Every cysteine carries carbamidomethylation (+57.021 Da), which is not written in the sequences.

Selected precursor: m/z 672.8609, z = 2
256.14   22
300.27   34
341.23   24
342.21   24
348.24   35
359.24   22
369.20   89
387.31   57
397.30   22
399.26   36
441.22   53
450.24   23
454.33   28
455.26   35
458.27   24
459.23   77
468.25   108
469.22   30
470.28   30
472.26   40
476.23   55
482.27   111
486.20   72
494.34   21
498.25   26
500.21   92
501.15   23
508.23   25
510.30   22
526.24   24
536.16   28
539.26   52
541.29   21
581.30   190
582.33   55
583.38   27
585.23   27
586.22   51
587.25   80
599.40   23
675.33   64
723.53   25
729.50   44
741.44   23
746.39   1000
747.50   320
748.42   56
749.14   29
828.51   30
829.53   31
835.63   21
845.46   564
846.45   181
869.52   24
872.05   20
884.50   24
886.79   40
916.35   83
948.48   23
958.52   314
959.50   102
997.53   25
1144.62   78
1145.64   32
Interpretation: LSN[Deamidated]ALVAAQQSNK - 0.95
Modified residues: deamidation on N3
Elemental formula: C56H97N17O21
Matched intensity: 74%
Observed mass: 1343.707 Da
Peak labels:
256.14   22 unknown
300.27   34 unknown
341.23   24 unknown
342.21   24 unknown
348.24   35 y_3
359.24   22 a_4
369.20   89 b_4-H2O
387.31   57 b_4
397.30   22 unknown
399.26   36 unknown
441.22   53 unknown
450.24   23 unknown
454.33   28 unknown
455.26   35 unknown
458.27   24 y_4-H2O
459.23   77 y_4-NH3
468.25   108 unknown
469.22   30 unknown
470.28   30 unknown
472.26   40 a_5
476.23   55 y_4
482.27   111 b_5-H2O
486.20   72 unknown
494.34   21 unknown
498.25   26 unknown
500.21   92 b_5
501.15   23 b_5 M+1
508.23   25 unknown
510.30   22 unknown
526.24   24 unknown
536.16   28 unknown
539.26   52 unknown
541.29   21 unknown
581.30   190 b_6-H2O
582.33   55 unknown
583.38   27 unknown
585.23   27 unknown
586.22   51 unknown
587.25   80 y_5-NH3
599.40   23 b_6
675.33   64 y_6
723.53   25 unknown
729.50   44 unknown
741.44   23 b_8
746.39   1000 y_7
747.50   320 y_7 M+1
748.42   56 unknown
749.14   29 unknown
828.51   30 y_8-NH3
829.53   31 unknown
835.63   21 unknown
845.46   564 y_8
846.45   181 y_8 M+1
869.52   24 b_9
872.05   20 unknown
884.50   24 unknown
886.79   40 unknown
916.35   83 unknown
948.48   23 unknown
958.52   314 y_9
959.50   102 y_9 M+1
997.53   25 b_10
1144.62   78 y_11
1145.64   32 y_11 M+1

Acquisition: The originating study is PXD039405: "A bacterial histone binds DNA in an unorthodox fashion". Proteolytic enzyme: trypsin. Ions fragmented via CID. The fragment scans are low resolution (about ±0.5 m/z).